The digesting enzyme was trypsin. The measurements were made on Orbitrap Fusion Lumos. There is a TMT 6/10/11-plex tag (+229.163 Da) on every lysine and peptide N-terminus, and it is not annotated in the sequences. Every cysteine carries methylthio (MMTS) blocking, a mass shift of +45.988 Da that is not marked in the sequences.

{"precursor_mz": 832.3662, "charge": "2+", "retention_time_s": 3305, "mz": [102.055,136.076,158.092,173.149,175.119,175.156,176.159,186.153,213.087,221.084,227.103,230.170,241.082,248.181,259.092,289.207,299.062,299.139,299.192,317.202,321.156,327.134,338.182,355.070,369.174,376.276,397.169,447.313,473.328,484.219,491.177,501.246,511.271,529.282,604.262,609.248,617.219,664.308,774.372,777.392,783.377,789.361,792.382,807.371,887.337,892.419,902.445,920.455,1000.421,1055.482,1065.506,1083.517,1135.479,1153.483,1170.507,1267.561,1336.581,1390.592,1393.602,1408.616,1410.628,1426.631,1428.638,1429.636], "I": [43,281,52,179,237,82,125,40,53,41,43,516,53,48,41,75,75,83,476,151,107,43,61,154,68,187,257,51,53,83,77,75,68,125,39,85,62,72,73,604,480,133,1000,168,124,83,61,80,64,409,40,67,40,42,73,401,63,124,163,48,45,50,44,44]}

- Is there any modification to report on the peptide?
  Yes. The peptide carries the following: phosphorylation on S1.

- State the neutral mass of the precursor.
  The m/z less the proton mass (1.00728), all multiplied by 2, is 1662.718 Da.

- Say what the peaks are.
  136.076 Imm-Y, 158.092 y1-NH3, 175.119 y1, 213.087 internal PD, 230.170 cleaved tag, 299.139 internal YY-CO, 321.156 y2-NH3, 327.134 internal YY, 338.182 y2, 369.174 a1, 397.169 b1, 484.219 y3-NH3, 491.177 internal PDYD, 501.246 y3, 511.271 b3-H3PO4, 604.262 internal PDYDL, 609.248 b3, 664.308 y4, 777.392 y5, 783.377 parent-H3PO4++, 789.361 b5-H3PO4, 887.337 b5, 892.419 y6, 902.445 b6-H3PO4, 1000.421 b6, 1055.482 y7, 1065.506 b7-H3PO4, 1153.483 y8-NH3, 1170.507 y8, 1267.561 y9

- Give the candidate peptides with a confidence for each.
  S[Phospho]PDYDLYYYR (high)

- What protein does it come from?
  Titin (Ttn, A2ASS6), residues 33861 to 33870.

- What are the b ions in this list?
  b1, b3, b5 and b6.

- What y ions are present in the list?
  y1, y2, y3, y4, y5, y6, y7, y8 and y9.

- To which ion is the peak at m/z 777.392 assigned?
  The signal at m/z 777.392 is annotated y5: the last 5 residues (LYYYR), charge 1+.